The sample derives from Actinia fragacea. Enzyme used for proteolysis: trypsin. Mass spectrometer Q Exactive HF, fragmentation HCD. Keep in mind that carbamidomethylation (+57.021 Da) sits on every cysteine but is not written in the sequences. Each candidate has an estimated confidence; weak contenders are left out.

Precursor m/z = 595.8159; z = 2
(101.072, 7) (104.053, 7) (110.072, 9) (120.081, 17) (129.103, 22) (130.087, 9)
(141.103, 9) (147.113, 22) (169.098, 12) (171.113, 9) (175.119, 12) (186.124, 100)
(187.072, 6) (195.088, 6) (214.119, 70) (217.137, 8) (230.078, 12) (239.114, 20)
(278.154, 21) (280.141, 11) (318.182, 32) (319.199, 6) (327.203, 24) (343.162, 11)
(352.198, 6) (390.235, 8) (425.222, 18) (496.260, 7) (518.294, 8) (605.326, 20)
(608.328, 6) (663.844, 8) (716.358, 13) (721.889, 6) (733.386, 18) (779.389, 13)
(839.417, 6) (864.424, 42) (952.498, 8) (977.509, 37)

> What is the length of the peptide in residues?
Its length is 12 residues.

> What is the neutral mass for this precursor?
By the relation M = (m/z − 1.00728) × 2, M is 1189.617 Da.

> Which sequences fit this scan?
NVIMQSGAATAK (prob. 99%)

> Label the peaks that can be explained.
- 186.12: a2
- 214.12: b2
- 864.42: y9
- 977.51: y10
- 327.20: b3
- 147.11: y1
- 129.10: y1-18
- 605.33: y7
- 733.39: y8
- 716.36: y8-17
- 130.09: y1-17
- 518.29: y6
- 390.24: y4
- 104.05: imm. M
- 101.07: imm. Q
- 319.20: y3

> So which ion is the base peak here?
m/z 186.124 is assigned as a2, that is, the first 2 residues (NV), charge 1+, minus CO.

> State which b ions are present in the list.
b2 and b3.